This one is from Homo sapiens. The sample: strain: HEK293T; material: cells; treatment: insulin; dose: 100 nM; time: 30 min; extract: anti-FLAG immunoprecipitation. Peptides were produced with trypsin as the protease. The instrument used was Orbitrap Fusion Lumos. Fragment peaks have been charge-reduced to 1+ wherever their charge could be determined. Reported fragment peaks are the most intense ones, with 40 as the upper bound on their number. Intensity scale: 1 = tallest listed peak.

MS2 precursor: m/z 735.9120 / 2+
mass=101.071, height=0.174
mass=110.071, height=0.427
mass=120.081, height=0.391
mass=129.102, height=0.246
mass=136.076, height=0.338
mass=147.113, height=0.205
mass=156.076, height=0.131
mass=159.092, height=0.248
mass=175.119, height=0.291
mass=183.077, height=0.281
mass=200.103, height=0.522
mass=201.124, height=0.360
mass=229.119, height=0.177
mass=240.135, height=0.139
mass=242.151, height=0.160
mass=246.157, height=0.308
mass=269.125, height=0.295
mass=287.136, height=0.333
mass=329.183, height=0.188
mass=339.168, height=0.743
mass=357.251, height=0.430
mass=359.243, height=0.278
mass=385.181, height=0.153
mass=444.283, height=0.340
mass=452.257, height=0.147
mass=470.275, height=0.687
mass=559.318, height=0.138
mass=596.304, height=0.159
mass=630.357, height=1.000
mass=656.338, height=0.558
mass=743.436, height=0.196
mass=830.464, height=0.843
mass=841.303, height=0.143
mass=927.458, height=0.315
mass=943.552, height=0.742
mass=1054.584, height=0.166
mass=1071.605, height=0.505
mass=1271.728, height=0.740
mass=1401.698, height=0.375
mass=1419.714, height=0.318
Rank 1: AQSLQLSLADSPLK
Chance of being right: 99%
Modifications: none
Elemental formula: C64H111N17O22
Precursor mass error: +0.3 ppm
Intensity explained: 48%
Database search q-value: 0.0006
Protein match: Coiled-coil domain-containing protein 71 (CCDC71, Q8IV32)
Location: 198-211
Identified fragments:
immonium Q: 101.071
y1-H2O: 129.102
y1: 147.113
b2-NH3: 183.077
b2: 200.103
internal-SL: 201.124
internal-LQ: 242.151
b3-H2O: 269.125
b3: 287.136
internal-QSL: 329.183
y3: 357.251
y4: 444.283
y5: 559.318
y7: 743.436
y8: 830.464
y9: 943.552
y10-NH3: 1054.584
y10: 1071.605
y12: 1271.728